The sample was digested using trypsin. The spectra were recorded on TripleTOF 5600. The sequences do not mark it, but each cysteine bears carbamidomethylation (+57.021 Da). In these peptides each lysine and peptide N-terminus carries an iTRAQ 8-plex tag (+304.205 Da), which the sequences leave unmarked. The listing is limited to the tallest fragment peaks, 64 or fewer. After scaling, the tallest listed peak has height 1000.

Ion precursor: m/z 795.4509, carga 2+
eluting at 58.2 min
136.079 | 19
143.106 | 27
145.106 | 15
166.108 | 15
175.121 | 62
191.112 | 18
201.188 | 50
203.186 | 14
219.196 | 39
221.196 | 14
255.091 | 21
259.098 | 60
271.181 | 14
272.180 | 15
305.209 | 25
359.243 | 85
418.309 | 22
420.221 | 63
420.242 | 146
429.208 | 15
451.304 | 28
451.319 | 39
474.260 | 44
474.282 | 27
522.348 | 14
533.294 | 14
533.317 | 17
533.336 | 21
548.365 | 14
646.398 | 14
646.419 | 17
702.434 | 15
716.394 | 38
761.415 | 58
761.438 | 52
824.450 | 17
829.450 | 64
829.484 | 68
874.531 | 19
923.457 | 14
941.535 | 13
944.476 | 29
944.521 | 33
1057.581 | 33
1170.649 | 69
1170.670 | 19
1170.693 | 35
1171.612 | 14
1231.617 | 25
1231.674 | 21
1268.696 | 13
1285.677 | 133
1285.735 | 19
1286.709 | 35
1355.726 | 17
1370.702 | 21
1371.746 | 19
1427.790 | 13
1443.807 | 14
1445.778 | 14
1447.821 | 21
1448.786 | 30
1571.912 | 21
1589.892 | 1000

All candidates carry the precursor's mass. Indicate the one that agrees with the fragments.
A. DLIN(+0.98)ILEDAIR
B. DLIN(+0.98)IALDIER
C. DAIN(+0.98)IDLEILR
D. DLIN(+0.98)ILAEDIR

Option A: DLIN(+0.98)ILEDAIR. The b and y ion matches total 14 for A, 11 for B, 3 for C and 11 for D.

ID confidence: confident
Ion assignments: {"175.121": "y(1)", "271.181": "y(2)-NH3", "359.243": "y(3)", "420.242": "b(1)", "474.260": "y(4)", "533.317": "b(2)", "646.398": "b(3)", "716.394": "y(6)", "761.438": "b(4)", "829.484": "y(7)", "874.531": "b(5)", "944.521": "y(8)", "1057.581": "y(9)", "1170.670": "y(10)", "1231.674": "b(8)", "1285.677": "b(9)-NH3"}